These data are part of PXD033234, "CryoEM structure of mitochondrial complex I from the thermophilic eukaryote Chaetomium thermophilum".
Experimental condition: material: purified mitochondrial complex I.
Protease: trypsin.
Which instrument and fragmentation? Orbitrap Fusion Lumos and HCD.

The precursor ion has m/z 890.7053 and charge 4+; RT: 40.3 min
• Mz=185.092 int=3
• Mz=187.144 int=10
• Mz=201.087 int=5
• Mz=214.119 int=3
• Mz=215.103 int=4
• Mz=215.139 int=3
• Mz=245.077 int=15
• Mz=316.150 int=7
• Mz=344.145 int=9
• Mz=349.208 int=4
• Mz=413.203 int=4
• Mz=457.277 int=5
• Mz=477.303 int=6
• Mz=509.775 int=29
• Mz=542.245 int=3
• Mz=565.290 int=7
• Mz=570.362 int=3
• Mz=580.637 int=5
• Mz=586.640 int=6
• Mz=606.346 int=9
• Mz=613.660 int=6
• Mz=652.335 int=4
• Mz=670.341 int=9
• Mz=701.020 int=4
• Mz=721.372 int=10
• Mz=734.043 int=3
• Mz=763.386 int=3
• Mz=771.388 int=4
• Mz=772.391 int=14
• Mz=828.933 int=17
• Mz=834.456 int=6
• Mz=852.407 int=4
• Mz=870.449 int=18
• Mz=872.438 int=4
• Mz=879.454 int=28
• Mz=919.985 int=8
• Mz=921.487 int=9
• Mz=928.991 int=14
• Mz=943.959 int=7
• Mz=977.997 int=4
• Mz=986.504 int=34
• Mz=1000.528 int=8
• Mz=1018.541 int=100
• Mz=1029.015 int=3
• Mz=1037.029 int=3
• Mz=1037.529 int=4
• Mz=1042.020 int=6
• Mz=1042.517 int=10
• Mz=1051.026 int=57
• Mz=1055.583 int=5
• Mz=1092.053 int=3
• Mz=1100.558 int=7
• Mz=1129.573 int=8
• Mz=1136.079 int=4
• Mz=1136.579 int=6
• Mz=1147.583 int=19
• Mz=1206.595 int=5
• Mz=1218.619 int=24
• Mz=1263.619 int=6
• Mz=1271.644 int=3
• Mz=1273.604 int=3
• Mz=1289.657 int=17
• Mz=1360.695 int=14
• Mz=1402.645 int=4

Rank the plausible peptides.
TLKNIEEARPFEDLTVDEVAAAEPSIDEKTTK
Assignment confidence: very high

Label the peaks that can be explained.
  185.09 int PS
  187.14 a2
  201.09 int EA
  214.12 int AAA
  215.10 int VD
  215.14 b2
  245.08 int ED
  316.15 int TVD
  344.15 int VDE
  349.21 y3
  413.20 int PSID
  457.28 b4
  477.30 y4
  509.78 y9^2
  542.25 int PSIDE
  565.29 y10-H2O^2
  570.36 b5
  586.64 b15^3
  606.35 y5
  670.34 int PSIDEK
  701.02 b18^3
  721.37 y6
  734.04 b19^3
  763.39 b13-H2O^2
  772.39 b13^2
  828.93 b14^2
  834.46 y7
  870.45 b15-H2O^2
  879.45 b15^2
  919.99 b16-H2O^2
  921.49 y8
  928.99 b16^2
  943.96 y18-NH3^2
  978.00 b17-NH3^2
  986.50 b17^2
  1000.53 y9-H2O
  1018.54 y9
  1042.02 b18-H2O^2
  1042.52 b18-NH3^2
  1051.03 b18^2
  1055.58 b9
  1092.05 b19-NH3^2
  1100.56 b19^2
  1129.57 y10-H2O
  1136.08 b20^2
  1136.58 b20^2 M+1
  1147.58 y10
  1218.62 y11
  1271.64 b23^2
  1289.66 y12
  1360.70 y13

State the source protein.
ATP synthase subunit d, mitochondrial (CTHT_0014470, G0S1Q8, Chaetomium thermophilum), residues 120 to 151.